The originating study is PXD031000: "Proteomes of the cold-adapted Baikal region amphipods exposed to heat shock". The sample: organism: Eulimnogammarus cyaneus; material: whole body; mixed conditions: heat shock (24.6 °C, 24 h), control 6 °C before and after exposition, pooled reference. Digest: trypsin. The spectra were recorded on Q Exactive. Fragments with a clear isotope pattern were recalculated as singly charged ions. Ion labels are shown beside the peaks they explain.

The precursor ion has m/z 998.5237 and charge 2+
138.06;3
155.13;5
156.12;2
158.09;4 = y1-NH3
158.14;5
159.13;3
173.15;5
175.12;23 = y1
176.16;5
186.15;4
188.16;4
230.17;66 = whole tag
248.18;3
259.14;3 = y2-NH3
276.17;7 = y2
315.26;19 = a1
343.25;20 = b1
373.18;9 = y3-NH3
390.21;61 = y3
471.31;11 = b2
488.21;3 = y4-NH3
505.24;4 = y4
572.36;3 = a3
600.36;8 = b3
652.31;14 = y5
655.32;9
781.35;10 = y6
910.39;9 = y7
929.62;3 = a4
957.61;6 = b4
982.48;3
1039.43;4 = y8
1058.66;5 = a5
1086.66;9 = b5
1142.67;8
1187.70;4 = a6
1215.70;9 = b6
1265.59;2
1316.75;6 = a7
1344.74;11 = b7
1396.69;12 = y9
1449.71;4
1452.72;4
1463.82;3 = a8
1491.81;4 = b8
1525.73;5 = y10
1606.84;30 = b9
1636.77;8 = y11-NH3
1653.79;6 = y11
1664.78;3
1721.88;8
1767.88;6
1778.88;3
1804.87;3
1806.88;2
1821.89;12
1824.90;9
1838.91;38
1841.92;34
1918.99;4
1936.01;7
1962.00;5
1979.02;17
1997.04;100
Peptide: [TMT6plex]-IQEK[TMT6plex]EEEFDNTR, 0.99
Molecular formula: C80[13C]8H140N20[15N]2O30; Error: +0.7 ppm; Intensity explained: 55%; Bond coverage: 11 of 11; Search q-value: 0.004; Stretches of unproven order: none